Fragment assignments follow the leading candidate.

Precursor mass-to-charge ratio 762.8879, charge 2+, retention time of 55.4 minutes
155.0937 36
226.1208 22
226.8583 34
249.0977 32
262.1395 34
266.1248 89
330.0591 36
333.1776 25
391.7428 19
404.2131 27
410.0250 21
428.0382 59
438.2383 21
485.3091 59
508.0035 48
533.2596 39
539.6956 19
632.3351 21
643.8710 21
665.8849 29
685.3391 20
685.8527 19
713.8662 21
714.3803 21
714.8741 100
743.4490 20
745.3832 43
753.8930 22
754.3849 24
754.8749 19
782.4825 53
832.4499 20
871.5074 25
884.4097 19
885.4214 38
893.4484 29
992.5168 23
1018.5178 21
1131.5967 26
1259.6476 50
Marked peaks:
b2-NH3	249.0977
y2	262.1395
b2	266.1248
y3	333.1776
y4	404.2131
y5	533.2596
y13-NH3^2	685.8527
y8	832.4499
b8	893.4484
b9	992.5168
y11	1131.5967
y12	1259.6476
Possible sequences:
* HQQADLSLVEAADK, confident, 99%
PTMs: none; Theoretical neutral mass: 1523.7580 Da; Error: +2.1 ppm; Cleavages seen: 8 of 13; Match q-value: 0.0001; Measured neutral mass: 1523.761 Da; Order not fixed by the main ion series: H1-Q2, A4-L6, S7-L8, D13-K14

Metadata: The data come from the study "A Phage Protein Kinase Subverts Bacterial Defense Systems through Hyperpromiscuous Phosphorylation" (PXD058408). The sample was sourced from Escherichia coli. The study asks how the T7 phage kinase (T7K, gene 0.7) counteracts bacterial defences, using phosphoproteomics of E. coli infected with wild-type T7 and kinase mutants, other phages, or carrying defence systems. The design includes uninfected controls, kinase knockout and catalytic-dead T7 mutants, time courses, and three biological replicates per infection state. Proteolytic enzyme: trypsin. Fragmentation method: HCD.